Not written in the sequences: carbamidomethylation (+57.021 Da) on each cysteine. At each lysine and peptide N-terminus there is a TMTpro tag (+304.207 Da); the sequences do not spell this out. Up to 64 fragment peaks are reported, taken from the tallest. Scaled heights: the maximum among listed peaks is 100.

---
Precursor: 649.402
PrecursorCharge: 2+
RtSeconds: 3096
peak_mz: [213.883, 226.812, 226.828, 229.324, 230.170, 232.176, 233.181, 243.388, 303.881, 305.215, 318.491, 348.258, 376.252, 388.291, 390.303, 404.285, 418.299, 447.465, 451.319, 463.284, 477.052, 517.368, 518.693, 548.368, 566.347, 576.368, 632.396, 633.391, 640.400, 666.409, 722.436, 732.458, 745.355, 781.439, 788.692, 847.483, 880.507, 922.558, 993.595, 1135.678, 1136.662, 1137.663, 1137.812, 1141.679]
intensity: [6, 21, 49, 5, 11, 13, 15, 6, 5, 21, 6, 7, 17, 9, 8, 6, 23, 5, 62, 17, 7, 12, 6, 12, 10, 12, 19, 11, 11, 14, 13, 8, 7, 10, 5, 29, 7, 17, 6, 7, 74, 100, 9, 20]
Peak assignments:
305.215 cleaved tag
348.258 a1
376.252 b1
451.319 y1
463.284 b2
548.368 a3
566.347 y2
576.368 b3
633.391 b4
640.400 precursor-H2O²⁺
722.436 y4
732.458 b5
847.483 b6
922.558 y6
First choice: ASLGVDK (almost certain, 99%)
Modified residues: only the fixed ones | Formula: C45[13C]14H102N10[15N]4O17 | Monoisotopic mass: 1296.7898 Da | Matched intensity: 34% | Bond coverage: 6 of 6 | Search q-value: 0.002 | Neutral mass: 1296.789 Da | Residues the ladder does not order: none

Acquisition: The protein sample was treated with trypsin for digestion. Instrument = Orbitrap Fusion Lumos.